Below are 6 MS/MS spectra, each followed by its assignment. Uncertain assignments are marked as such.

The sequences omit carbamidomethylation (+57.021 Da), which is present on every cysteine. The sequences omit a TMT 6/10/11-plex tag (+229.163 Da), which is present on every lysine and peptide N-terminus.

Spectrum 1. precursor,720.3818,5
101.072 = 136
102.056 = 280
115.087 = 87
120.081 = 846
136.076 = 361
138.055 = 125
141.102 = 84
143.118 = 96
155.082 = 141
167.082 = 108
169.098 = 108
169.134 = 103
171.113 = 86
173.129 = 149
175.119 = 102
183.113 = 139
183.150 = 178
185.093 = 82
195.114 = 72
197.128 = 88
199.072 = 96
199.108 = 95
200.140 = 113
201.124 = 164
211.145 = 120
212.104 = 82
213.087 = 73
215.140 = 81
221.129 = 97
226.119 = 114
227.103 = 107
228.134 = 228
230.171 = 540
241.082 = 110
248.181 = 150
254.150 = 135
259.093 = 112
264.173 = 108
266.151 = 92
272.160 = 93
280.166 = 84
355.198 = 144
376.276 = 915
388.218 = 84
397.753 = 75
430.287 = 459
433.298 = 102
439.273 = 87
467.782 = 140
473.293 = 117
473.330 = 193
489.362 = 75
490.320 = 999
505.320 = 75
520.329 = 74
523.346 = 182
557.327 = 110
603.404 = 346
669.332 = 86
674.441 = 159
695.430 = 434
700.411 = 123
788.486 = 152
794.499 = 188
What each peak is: no assignments
Suggested sequence: unknown

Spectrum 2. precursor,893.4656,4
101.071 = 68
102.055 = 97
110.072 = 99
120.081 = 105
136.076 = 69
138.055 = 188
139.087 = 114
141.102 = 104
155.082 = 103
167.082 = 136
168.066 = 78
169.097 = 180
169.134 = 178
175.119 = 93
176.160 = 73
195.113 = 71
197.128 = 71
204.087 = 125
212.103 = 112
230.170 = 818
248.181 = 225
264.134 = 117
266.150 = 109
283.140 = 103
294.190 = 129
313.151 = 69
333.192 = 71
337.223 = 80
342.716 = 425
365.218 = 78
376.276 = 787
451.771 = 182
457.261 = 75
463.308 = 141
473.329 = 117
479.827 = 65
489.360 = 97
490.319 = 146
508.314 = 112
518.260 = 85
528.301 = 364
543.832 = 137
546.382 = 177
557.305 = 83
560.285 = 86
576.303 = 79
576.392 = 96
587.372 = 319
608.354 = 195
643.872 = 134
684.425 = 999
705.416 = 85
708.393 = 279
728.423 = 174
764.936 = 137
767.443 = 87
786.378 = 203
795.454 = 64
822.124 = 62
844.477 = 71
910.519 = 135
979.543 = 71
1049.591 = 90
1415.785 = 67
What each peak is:
mz,ion
102.055,immonium E
195.113,internal PP
212.103,internal PN
230.170,intact tag
294.190,y3++
342.716,y4++
376.276,y1
451.771,b4++
490.319,y2
508.314,b5++
543.832,b6++
587.372,y3
608.354,b7++
643.872,b8++
684.425,y4
705.416,b13+++
708.393,b9++
764.936,b10++
795.454,y5-H2O
910.519,y6
979.543,y7-H3PO4
1415.785,b9
Suggested sequence: GKEELAEAEIIKDS[+79.9663]PDS[+79.9663]PEPPNK isolated at M+1, 90%
Calculated monoisotopic mass: 3568.8126 Da
Protein: Integrator complex subunit 13 (INTS13, Q9NVM9)
Residues: 610-632
Organism: Homo sapiens

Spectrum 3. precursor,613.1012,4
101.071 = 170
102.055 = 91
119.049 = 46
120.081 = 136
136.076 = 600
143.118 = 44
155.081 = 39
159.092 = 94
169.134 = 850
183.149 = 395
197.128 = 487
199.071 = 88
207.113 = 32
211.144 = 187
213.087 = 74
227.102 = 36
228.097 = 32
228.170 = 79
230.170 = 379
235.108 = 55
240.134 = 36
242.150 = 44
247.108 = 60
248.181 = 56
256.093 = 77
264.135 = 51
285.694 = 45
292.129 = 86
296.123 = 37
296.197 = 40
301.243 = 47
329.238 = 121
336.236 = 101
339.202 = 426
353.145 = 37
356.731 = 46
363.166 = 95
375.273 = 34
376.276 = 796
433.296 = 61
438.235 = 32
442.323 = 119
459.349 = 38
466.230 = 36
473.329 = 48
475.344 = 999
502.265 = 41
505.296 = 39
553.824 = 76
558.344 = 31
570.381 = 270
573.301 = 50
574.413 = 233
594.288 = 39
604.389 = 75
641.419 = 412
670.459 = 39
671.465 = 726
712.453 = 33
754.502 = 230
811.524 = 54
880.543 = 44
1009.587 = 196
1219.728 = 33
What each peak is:
mz,ion
101.071,immonium Q
102.055,immonium E
136.076,immonium Y
169.134,internal VP-CO
183.149,internal PI-CO
197.128,internal VP
207.113,internal YA-CO
211.144,internal PI
227.102,internal EP
230.170,intact tag
235.108,internal YA
242.150,internal LQ
264.135,internal QY-CO
292.129,internal QY
296.197,internal VPV
301.243,a1
329.238,b1
336.236,y4++
339.202,internal PIQ
363.166,internal QYA
376.276,y1
442.323,b2
475.344,y2
502.265,internal PIQY
570.381,b3
573.301,internal PIQYA
574.413,y3
641.419,b4
671.465,y4
754.502,b5
811.524,b6
880.543,b7-H3PO4
1009.587,b8-H3PO4
1219.728,b10-H3PO4
Suggested sequence: VLQALGS[+79.9663]EPIQYAVPVVK, 99%
Calculated monoisotopic mass: 2448.3799 Da
Protein: Unconventional myosin-Ic (MYO1C, O00159)
Residues: 910-927
Organism: Homo sapiens

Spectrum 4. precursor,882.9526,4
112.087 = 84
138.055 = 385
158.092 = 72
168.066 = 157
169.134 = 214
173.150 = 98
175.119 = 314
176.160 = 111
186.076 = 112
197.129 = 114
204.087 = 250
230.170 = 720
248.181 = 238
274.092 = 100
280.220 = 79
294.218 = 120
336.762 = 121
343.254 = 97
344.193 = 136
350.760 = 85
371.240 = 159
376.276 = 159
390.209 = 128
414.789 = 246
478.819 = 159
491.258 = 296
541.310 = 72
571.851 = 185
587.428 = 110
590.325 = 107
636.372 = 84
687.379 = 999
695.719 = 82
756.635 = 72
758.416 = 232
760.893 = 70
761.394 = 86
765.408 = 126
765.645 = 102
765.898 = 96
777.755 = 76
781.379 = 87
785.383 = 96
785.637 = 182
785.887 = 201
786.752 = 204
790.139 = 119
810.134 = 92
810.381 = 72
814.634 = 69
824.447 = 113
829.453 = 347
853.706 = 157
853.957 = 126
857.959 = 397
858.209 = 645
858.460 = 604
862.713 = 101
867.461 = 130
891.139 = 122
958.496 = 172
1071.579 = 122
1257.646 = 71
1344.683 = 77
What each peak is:
mz,ion
112.087,immonium R-NH3
158.092,y1-NH3
175.119,y1
230.170,intact tag
294.218,b1++
344.193,y7++
350.760,b2++
390.209,y4
414.789,b3++
478.819,b4++
491.258,y5
571.851,b6++
587.428,b1
590.325,y6
636.372,b7++
687.379,y7
758.416,y8
765.408,b9++
765.898,b9++ isotope
829.453,y9
857.959,parent-H3PO4++++
858.209,parent-H3PO4++++ isotope
858.460,parent-H3PO4++++ 2nd isotope
958.496,y10
1071.579,y11
1257.646,y13
1344.683,y14
Suggested sequence: KIQQGEEEEKES[+79.9663]SGEIEAAPVTGTGR isolated at M+2, 85% or KIQQGEEEEKESS[+79.9663]GEIEAAPVTGTGR isolated at M+2, 10%
Calculated monoisotopic mass: 3525.7808 Da
Protein: HEAT repeat-containing protein 6 (HEATR6, Q6AI08)
Residues: 325-350
Organism: Homo sapiens

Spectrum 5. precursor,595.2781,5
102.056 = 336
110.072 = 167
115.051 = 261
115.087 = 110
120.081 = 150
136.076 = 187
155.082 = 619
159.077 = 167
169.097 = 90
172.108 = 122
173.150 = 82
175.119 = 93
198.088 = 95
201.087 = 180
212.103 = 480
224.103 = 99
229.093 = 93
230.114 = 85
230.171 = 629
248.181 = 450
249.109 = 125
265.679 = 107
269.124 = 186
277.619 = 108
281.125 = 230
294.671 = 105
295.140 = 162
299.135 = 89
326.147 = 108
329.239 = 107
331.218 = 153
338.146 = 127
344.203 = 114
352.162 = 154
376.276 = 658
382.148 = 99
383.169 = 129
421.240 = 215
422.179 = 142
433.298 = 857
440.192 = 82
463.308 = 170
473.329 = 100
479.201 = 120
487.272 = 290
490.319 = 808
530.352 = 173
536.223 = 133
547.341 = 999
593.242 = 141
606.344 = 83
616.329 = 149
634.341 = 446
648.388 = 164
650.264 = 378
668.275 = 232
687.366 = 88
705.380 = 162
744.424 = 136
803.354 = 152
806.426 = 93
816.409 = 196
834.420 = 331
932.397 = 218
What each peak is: no assignments
Suggested sequence: not identified

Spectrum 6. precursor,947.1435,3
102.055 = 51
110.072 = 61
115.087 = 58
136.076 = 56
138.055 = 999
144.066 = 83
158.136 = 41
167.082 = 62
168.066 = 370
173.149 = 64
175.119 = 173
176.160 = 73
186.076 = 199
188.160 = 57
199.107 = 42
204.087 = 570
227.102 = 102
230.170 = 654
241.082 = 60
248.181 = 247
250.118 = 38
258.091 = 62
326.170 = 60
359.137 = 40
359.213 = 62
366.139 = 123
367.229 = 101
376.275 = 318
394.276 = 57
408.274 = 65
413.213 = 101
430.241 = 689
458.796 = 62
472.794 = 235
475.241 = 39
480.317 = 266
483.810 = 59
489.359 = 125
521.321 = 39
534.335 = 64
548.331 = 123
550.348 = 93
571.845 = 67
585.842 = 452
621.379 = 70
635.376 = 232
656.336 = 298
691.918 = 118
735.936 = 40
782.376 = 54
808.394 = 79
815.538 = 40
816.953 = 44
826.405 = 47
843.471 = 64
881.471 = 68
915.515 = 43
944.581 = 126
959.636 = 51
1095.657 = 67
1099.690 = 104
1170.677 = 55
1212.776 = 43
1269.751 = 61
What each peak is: no assignments
Suggested sequence: none found

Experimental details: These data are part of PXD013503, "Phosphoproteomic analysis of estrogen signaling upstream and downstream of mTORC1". The specimen is from Homo sapiens. MS/MS acquired on Q Exactive.